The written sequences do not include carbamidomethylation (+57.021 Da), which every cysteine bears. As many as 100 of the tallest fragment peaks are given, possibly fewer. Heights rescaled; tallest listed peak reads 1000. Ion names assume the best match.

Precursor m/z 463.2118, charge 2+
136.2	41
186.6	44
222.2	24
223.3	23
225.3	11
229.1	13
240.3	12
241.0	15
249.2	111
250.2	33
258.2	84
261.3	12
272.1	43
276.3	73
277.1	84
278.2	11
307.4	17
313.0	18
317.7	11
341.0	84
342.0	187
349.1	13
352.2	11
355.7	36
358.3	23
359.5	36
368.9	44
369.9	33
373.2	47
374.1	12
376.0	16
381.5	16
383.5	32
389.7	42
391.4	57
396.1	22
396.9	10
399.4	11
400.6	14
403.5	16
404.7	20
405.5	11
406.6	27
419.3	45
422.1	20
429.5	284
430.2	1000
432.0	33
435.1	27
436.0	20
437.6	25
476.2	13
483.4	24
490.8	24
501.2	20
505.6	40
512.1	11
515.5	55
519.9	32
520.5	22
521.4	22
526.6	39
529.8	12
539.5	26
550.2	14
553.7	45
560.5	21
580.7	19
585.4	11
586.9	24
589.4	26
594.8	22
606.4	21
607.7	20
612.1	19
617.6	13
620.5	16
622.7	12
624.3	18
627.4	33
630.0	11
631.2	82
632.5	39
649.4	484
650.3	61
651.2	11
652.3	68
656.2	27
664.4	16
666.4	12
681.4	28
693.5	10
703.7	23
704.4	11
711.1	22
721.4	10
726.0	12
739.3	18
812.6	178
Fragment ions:
ion	m/z
y2+ +EK	276.3
y3+ +D	391.4
y4+ +E	520.5
y5+ +E	649.4
y6+ +Y	812.6
b2+ +IY	277.1
y2-H2O+	258.2
y5-H2O+	631.2
a2+	249.2
imm Y	136.2
Leading candidate: IYEEDEK (95%)
Mass error: +1.5 ppm
Matched intensity: 26%
Backbone bonds with an ion: 5 of 6
From protein: Glyoxalase domain-containing protein 4 (GLOD4, A0AAF6DM94)
Residues: 163-169
Species: Bos taurus
Stretches of unproven order: E6-K7

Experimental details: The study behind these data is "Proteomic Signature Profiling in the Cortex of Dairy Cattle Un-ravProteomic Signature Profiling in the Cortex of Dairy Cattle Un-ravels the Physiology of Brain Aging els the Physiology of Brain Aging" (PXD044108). Species sampled: Bos taurus. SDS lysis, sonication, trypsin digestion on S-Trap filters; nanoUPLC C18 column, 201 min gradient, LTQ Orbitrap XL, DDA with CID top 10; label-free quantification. Recorded for this sample: material: brain cortex; health: healthy; treatment: aged (16-24 years). The protease here was trypsin. Peptide fragmentation: CID. MS2 resolution: low (0.5 m/z tolerance).